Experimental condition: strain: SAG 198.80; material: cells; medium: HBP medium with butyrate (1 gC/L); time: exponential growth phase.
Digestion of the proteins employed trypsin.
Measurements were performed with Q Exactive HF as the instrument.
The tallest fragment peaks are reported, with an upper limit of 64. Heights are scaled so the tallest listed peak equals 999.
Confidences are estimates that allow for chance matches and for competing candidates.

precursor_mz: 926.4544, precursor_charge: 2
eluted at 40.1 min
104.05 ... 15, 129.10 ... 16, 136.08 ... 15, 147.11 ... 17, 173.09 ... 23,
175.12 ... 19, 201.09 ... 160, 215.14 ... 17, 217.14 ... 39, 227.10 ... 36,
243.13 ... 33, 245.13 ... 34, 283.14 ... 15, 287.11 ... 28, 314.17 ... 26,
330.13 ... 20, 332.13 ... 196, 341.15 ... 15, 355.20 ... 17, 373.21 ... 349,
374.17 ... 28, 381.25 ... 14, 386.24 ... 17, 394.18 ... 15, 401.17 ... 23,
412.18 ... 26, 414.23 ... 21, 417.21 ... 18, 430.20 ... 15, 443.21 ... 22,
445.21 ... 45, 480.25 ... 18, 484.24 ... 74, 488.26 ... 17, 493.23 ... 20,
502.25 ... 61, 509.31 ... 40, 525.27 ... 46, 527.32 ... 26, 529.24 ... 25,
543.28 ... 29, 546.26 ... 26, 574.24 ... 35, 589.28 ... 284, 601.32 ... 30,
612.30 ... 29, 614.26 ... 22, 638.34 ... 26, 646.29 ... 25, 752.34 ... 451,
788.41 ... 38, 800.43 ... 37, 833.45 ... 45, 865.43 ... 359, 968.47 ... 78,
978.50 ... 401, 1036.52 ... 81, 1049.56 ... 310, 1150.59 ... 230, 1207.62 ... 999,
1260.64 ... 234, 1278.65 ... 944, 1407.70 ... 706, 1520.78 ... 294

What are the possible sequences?
AEMLEAGTALLYSEPEK - 0.99

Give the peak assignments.
104.05 (M immonium) | 129.10 (y1-H2O) | 136.08 (Y immonium) | 147.11 (y1) | 173.09 (a2) | 201.09 (b2) | 215.14 (internal LE-CO) | 217.14 (internal ML-CO) | 227.10 (internal EP) | 243.13 (internal LE) | 245.13 (internal ML) | 314.17 (internal LEA) | 332.13 (b3) | 355.20 (y3-H2O) | 373.21 (y3) | 374.17 (internal EML) | 417.21 (a4) | 445.21 (b4) | 484.24 (y4-H2O) | 502.25 (y4) | 589.28 (y5) | 752.34 (y6) | 865.43 (y7) | 978.50 (y8) | 1049.56 (y9) | 1150.59 (y10) | 1207.62 (y11) | 1260.64 (y12-H2O) | 1278.65 (y12) | 1407.70 (y13) | 1520.78 (y14)